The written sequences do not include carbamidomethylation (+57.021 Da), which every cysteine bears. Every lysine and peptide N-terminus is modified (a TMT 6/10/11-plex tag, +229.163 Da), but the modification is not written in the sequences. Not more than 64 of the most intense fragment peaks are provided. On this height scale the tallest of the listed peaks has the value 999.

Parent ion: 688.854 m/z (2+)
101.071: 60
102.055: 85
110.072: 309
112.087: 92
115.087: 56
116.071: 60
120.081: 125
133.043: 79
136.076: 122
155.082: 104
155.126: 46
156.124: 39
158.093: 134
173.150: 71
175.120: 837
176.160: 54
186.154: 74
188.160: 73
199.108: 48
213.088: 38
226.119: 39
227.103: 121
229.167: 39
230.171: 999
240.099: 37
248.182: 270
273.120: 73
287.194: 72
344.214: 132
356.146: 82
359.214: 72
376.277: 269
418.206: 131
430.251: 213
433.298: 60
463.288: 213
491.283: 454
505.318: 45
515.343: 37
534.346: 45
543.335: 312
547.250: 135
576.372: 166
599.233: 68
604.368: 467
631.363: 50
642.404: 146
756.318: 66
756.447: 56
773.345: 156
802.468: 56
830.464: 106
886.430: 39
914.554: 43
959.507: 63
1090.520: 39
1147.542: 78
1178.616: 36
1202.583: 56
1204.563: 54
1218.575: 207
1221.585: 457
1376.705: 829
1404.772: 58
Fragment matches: {"whole tag": 230.171, "y(1)": 175.120, "precursor": 1376.705, "b(4)": 604.368, "b(3)": 491.283, "a(3)": 463.288, "a(4)": 576.372, "y(6)": 773.345, "y(4)": 547.250, "y(1)-NH3": 158.093, "b(2)": 344.214, "y(3)": 418.206, "F immonium": 120.081, "b(6)": 830.464, "R-NH3 immonium": 112.087, "E immonium": 102.055, "PEE internal": 356.146, "y(2)-NH3": 273.120, "b(1)": 287.194, "PEEQD internal": 599.233, "y(6)-NH3": 756.318, "b(7)": 959.507, "Q immonium": 101.071, "b(9)": 1202.583, "a(6)": 802.468, "y(7)": 886.430, "y(9)": 1090.520}
Proposed sequence: GGFLPEEQDR 99%
Modifications: only the fixed ones
Formula: C57[13C]4H94N15[15N]O20
Theoretical neutral mass: 1375.6935 Da
Matched intensity: 59%
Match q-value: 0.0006
Protein: Kinesin-like protein KIF15 (KIF15, Q9NS87)
Residues: 479-488
Organism: Homo sapiens

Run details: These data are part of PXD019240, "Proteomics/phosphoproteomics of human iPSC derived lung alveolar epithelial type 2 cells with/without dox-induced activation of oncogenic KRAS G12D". Taxonomy: Homo sapiens. Conditions of this sample: strain: iPSC line with NKX2-1 GFP and SFTPC tdTomato reporters; material: iPSC-derived alveolar epithelial type 2 cells; genotype: doxycycline-inducible KRAS G12D in AAVS1; extract: whole proteome; tmt mix: doxycycline vs vehicle. Enzymatic digestion was performed using trypsin. The instrument used was Q Exactive HF-X. Fragment m/z values are singly charged equivalents where a charge could be assigned, and as recorded otherwise.